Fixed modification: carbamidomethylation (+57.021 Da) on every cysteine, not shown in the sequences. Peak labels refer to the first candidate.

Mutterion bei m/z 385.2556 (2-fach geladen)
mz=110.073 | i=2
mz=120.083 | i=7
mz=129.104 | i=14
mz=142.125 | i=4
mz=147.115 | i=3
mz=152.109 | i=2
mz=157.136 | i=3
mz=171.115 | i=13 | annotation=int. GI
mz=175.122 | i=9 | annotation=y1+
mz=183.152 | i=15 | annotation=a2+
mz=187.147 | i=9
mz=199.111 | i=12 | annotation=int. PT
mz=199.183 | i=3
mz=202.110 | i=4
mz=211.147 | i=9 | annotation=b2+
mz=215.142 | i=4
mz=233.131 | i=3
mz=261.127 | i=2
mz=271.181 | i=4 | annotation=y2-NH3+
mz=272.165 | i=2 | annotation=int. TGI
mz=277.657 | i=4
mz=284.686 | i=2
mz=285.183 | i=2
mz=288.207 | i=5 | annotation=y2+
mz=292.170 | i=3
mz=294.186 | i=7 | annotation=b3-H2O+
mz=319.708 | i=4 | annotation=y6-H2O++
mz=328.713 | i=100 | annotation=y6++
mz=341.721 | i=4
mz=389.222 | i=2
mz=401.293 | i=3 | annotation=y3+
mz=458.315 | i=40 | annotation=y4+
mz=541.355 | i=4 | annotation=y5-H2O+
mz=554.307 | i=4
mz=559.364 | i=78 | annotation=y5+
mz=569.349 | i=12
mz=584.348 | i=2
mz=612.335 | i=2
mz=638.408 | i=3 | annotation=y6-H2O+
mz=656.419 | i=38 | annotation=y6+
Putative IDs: {"LPTGILR": 0.99}
Molecular formula: C35H64N10O9; Calculated monoisotopic mass: 768.4858 Da; Share of listed intensity explained: 78%; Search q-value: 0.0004; Residues the ladder does not order: none

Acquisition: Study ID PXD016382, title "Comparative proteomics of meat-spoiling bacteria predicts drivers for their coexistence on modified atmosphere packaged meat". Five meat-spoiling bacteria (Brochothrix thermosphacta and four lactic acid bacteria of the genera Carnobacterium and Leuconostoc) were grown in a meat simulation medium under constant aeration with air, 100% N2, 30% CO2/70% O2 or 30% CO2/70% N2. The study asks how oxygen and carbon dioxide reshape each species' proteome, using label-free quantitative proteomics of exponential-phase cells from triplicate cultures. Proteins were digested with trypsin. The instrument was Q Exactive HF-X, and the fragmentation method was HCD.